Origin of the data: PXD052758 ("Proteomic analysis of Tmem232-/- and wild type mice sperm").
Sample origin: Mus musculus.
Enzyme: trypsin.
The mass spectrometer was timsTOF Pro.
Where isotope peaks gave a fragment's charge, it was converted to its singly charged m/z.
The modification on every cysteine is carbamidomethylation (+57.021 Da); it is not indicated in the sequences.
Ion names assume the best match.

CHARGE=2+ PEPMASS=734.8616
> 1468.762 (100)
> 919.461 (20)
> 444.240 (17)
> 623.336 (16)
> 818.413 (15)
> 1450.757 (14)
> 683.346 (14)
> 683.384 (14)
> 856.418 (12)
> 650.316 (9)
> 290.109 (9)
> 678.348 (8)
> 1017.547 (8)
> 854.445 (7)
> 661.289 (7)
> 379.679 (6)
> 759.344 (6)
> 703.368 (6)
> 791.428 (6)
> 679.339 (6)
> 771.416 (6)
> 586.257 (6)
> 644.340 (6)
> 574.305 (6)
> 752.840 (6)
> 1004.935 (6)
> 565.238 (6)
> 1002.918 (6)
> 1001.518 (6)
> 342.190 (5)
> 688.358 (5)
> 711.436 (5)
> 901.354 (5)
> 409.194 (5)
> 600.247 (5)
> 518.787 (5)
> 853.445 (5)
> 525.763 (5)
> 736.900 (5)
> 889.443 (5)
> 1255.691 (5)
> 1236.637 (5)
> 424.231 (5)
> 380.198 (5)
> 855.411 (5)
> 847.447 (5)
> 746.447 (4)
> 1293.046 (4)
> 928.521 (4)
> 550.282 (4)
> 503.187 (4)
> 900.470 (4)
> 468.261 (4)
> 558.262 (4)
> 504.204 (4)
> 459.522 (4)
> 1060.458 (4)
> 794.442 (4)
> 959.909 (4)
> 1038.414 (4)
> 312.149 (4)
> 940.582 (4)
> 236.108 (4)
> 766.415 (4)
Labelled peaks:
- 818.413: y7
- 919.461: y8
- 1236.637: y11
Peptide matches:
1) TMGFLTDMKPAEK (prob. 90%)
PTMs: none
Chemical formula: C64H105N15O20S2
Theoretical neutral mass: 1467.7102 Da
Precursor error: -1.0 ppm
Taxon: Mus musculus